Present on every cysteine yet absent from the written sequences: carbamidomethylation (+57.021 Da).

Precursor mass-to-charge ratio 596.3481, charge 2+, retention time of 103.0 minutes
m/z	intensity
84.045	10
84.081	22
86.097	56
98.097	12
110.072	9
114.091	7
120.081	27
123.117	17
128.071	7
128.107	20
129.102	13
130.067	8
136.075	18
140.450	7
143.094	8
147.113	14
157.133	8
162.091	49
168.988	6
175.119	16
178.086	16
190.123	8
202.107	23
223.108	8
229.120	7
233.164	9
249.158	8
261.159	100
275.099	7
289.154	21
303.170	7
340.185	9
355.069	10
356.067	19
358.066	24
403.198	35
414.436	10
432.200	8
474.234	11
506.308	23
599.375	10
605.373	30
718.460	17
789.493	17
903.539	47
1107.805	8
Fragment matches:
175.119  y1
506.308  y4
605.373  y5
718.460  y6
789.493  y7
903.539  y8
289.154  b2
403.198  b3
474.234  b4
98.097  a1
261.159  a2
86.097  imm. L/I
120.081  imm. F
136.075  imm. Y
Match: (+26)-VYNALVAFIR (80%)

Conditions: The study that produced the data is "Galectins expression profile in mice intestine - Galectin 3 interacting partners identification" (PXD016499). The sample analysed here came from Mus musculus. Experimental condition: strain: C57BL/6; material: jejunum enterocytes. Enzymatic digestion was performed using trypsin. MS/MS fragmentation: HCD.